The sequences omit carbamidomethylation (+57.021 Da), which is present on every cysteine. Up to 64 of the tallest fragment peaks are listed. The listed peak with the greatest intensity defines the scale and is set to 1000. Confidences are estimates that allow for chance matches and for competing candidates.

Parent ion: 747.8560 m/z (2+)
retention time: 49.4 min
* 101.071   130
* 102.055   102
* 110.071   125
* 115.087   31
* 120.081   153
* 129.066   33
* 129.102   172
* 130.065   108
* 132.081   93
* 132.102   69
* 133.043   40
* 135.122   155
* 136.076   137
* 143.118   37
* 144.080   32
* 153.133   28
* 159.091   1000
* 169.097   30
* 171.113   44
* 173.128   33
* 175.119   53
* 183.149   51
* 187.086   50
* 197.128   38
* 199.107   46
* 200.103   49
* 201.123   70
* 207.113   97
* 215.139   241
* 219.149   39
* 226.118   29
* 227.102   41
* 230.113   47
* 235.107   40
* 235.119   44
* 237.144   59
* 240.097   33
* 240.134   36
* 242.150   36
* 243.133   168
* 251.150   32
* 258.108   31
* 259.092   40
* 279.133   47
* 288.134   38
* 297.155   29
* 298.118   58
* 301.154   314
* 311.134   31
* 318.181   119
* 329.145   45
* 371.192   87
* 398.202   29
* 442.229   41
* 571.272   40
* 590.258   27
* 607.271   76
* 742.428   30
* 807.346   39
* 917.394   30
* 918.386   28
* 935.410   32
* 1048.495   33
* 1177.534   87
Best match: LEQAEKGYEEWL
Estimated confidence: 99%
Close rivals: n/a
Formula: C68H99N15O23; Calculated monoisotopic mass: 1493.7038 Da; Mass error: -4.3 ppm; Share of listed intensity explained: 45%; Measured neutral mass: 1493.697 Da; Stretches of unproven order: L1-E2, K6-E9
Ion assignments: y1 132.10; y2 318.18; b2 243.13; b3 371.19; b4 442.23; b5 571.27; b9 1048.50; b10 1177.53; a2 215.14; int. EQA-H2O 311.13; int. EQA 329.15; Imm-Q 101.07; Imm-E 102.06; Imm-Y 136.08; Imm-W 159.09

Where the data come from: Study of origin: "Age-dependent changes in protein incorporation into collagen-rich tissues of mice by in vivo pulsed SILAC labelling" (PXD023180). Organism of origin: Mus musculus. Conditions of this sample: treatment: pulsed SILAC heavy lysine diet. Peptides were generated by digestion with trypsin. For these spectra the fragmentation method was HCD.